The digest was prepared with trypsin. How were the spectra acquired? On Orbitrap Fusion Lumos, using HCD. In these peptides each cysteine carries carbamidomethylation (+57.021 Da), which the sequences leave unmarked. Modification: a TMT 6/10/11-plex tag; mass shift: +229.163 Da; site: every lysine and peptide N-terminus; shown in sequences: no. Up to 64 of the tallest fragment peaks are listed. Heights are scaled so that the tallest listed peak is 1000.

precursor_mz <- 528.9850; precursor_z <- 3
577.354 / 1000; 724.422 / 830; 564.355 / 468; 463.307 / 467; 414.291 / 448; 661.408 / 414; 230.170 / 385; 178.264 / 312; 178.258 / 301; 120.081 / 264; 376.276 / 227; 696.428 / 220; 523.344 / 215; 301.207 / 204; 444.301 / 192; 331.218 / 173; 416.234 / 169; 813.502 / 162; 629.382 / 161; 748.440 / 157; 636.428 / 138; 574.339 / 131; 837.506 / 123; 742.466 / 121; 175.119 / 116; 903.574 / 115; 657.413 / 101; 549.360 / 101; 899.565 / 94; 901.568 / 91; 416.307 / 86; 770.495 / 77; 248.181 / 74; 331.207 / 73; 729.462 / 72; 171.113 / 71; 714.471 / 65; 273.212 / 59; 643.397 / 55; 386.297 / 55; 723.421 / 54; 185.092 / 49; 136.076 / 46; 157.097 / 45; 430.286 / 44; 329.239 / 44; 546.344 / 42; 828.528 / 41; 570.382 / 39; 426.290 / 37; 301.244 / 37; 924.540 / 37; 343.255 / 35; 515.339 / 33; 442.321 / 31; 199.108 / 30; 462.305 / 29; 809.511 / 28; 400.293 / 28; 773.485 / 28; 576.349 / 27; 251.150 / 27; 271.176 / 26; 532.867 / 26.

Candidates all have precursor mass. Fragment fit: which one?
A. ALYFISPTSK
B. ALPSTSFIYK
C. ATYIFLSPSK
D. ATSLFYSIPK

Candidate A, ALYFISPTSK.

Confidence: 99%
Fragment annotation:
  577.354 b3
  724.422 b4
  564.355 y3
  463.307 y2
  414.291 b2
  661.408 y4
  230.170 tag ion
  120.081 immonium F
  376.276 y1
  696.428 a4
  301.207 b1
  748.440 y5
  837.506 b5
  549.360 a3
  331.207 y4²⁺
  171.113 int(PT-CO)
  273.212 a1
  643.397 y4-H2O
  386.297 a2
  185.092 int(SP)
  136.076 immonium Y
  157.097 int(SP-CO)
  546.344 y3-H2O
  924.540 b6
  199.108 int(PT)
  809.511 a5